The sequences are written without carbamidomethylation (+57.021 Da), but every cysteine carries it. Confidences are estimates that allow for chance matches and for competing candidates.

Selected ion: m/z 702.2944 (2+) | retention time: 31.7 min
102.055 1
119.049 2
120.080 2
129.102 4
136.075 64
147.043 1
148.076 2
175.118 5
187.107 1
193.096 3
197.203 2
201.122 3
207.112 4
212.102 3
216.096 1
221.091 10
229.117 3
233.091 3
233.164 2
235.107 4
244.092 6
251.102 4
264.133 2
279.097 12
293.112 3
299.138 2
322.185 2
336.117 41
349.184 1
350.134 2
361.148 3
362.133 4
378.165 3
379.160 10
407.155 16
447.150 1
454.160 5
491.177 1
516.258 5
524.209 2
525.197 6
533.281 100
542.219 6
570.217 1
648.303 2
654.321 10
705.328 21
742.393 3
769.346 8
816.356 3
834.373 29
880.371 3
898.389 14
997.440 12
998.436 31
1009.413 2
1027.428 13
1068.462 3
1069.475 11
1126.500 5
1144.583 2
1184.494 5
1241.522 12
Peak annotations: y1 +R = 175.118; y2 +F = 322.185; y4 +PN = 533.281; y5 +D = 648.303; y6 +G = 705.328; y7 +E = 834.373; y8 +Y = 997.440; y9 +A = 1068.462; b2 +YG = 221.091; b3 +D = 336.117; b4 +A = 407.155; b5 +Y = 570.217; y4-NH3 = 516.258; y7-H2O = 816.356; a2 = 193.096; a4 = 379.160; a5 = 542.219; int AY-CO = 207.112; int PN = 212.102; int AY = 235.107; int GDA = 244.092; int YE = 293.112; int DAY = 350.134; immonium E = 102.055; immonium F = 120.080; immonium Y = 136.075
Sequence: YGDAYEGDPNFR (secure)
Modifications: none
Chemical formula: C62H82N16O22
Intensity explained: 65%
Bond coverage: 9 of 11
Source protein: U4/U6 snRNA-associated-splicing factor PRP24 (SMACR_05857, A0A8S8ZFR6)
Residues: 387-398
Species: Sordaria macrospora
Measured neutral mass: 1402.574 Da
Order not shown by the fragments: Y1-G2, P9-N10
Likely interfering peptide: YDVEEDGTFSSR (2+), giving b2 = 279.097; y3 = 349.184; b3 = 378.165; y6 = 654.321; y7 = 769.346; y8 = 898.389; y9 = 1027.428; y10 = 1126.500; y11 = 1241.522

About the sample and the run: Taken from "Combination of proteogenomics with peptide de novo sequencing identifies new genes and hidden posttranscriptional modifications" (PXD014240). Sample origin: Sordaria macrospora. The protease here was trypsin.